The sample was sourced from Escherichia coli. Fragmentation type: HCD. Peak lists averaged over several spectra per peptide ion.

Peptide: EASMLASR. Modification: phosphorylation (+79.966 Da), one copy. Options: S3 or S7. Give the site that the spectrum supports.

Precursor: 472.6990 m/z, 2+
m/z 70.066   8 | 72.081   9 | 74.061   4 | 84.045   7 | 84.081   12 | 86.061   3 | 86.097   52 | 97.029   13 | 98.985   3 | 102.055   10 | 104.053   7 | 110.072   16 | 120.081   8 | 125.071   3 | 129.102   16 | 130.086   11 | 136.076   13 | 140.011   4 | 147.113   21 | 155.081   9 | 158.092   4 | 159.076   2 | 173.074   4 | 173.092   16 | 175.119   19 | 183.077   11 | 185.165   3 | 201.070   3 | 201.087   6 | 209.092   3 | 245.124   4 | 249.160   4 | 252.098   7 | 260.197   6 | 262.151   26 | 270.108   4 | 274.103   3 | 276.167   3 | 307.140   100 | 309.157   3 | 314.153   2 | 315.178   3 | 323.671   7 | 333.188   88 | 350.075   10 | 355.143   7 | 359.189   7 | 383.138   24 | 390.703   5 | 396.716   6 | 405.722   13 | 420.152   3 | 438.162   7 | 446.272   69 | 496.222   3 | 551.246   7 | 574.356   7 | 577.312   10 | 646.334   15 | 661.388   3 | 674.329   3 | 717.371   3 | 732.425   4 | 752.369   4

Modified at S3: EAS[Phospho]MLASR. Ion evidence (y2 at 262.151, y3 at 333.188 and y4 at 446.272) fits S3, not S7.

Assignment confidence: 99%
Peak assignments:
- immonium E-18, 84.045
- immonium L/I, 86.097
- a1, 102.055
- immonium M, 104.053
- y1-17, 158.092
- internal-AS, 159.076
- a2, 173.092
- y1, 175.119
- b2-18, 183.077
- b2, 201.087
- y2-17, 245.124
- y2, 262.151
- b3-98, 270.108
- y3-18, 315.178
- y6-98^2, 323.671
- y3, 333.188
- b3-18, 350.075
- y7-98^2, 359.189
- y4, 446.272
- y5, 577.312
- y6-98, 646.334
- y7-98, 717.371